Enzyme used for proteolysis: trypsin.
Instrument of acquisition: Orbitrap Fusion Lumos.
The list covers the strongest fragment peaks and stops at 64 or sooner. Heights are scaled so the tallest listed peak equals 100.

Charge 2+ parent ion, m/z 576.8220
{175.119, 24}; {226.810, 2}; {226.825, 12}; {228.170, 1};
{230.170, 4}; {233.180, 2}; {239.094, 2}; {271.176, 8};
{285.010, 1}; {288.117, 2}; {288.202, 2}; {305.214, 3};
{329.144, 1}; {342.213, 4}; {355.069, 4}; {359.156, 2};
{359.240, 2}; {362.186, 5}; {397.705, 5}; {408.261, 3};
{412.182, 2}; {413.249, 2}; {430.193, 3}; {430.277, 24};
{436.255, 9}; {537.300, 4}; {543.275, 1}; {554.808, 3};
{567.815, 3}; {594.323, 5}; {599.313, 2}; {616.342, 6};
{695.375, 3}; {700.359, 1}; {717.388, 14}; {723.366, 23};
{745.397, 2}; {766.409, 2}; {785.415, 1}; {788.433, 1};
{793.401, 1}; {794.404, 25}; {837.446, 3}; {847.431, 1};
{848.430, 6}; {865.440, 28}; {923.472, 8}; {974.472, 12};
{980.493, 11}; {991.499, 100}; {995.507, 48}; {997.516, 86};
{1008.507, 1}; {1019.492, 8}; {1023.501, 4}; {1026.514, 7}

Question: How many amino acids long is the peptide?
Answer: The peptide has 8 residues.

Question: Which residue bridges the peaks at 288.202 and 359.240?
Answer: The spacing of 71.038 matches alanine (A), whose residue mass is 71.037.

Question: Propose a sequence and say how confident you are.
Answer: {"(tmtpro)-MTGEAALR": "99%"}

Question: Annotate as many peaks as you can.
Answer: 175.119 y1; 271.176 y2-NH3; 288.117 internal TGE; 288.202 y2; 305.214 whole tag; 329.144 internal GEAA; 342.213 y3-NH3; 359.156 internal TGEA; 359.240 y3; 408.261 a1; 413.249 y4-NH3; 430.277 y4; 436.255 b1; 537.300 b2; 567.815 precursor-H2O^2+; 594.323 b3; 599.313 y6-NH3; 616.342 y6; 695.375 a4; 700.359 y7-NH3; 717.388 y7; 723.366 b4; 766.409 a5; 794.404 b5; 837.446 a6; 847.431 b6-H2O; 865.440 b6